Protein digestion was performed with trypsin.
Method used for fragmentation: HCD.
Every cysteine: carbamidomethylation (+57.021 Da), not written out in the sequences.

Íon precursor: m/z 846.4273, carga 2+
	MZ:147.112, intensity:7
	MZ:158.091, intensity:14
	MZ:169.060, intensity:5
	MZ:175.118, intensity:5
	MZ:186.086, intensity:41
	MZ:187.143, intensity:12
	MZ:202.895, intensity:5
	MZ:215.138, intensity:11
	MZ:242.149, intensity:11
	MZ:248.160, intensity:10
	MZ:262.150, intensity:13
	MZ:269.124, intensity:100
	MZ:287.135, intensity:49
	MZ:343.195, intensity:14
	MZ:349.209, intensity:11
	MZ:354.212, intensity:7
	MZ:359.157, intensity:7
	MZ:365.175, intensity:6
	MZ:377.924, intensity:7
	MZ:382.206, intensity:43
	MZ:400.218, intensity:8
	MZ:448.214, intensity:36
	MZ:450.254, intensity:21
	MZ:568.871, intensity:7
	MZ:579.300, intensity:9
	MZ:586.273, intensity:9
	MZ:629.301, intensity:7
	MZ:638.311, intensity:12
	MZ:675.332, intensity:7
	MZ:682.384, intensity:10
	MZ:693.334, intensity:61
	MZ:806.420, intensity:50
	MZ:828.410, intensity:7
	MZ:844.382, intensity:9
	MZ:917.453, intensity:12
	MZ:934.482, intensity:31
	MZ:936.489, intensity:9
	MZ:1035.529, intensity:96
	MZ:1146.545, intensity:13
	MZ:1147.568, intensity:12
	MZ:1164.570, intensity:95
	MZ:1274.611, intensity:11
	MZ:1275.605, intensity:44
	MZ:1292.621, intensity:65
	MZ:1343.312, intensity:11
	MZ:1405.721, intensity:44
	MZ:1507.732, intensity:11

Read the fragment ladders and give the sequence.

Precursor neutral mass is 1690.840 Da (m/z 846.4273, charge state 2+).

Stepping through the y ions from the C-terminus, beginning from water plus a proton (19.018):
y1 147.112: +128.094 = K
y2 248.160: +101.048 = T
y3 349.209: +101.049 = T
y4 450.254: +101.045 = T
y5 579.300: +129.046 = E
y6 693.334: +114.034 = N
y7 806.420: +113.086 = L/I
y8 934.482: +128.062 = Q
y9 1035.529: +101.047 = T
y10 1164.570: +129.041 = E
y11 1292.621: +128.051 = Q
y12 1405.721: +113.100 = L/I
Subtract the last y ion from the whole peptide (MH+): 286.13 = a stretch of undetermined residues

b ions: N-terminus first, starting mass one proton (1.007):
b2 186.086: +185.079 = possibly A + N, or G + Q (order not shown)
b3 287.135: +101.049 = T
b4 400.218: +113.083 = L/I

What the steps support is <185.079>TLQETQLNETTTK; they leave the rest open. Each L may be isoleucine.

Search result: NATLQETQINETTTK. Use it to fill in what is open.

NA accounts for the 185.079 gap (calc. 185.080).
Whole peptide: calculated 1690.837 Da, measured 1690.840.

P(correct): 99%
Fragment matches:
147.11: y1
158.09: a2
169.06: b2-NH3
186.09: b2
187.14: internal TL-CO
215.14: internal TL
242.15: internal LQ
248.16: y2
269.12: b3-H2O
287.14: b3
343.20: internal TLQ
349.21: y3
359.16: internal QET
382.21: b4-H2O
400.22: b4
450.25: y4
579.30: y5
638.31: y11-NH3(2+)
675.33: y6-H2O
693.33: y6
806.42: y7
917.45: y8-NH3
934.48: y8
1035.53: y9
1146.55: y10-H2O
1164.57: y10
1274.61: y11-H2O
1275.61: y11-NH3
1292.62: y11
1405.72: y12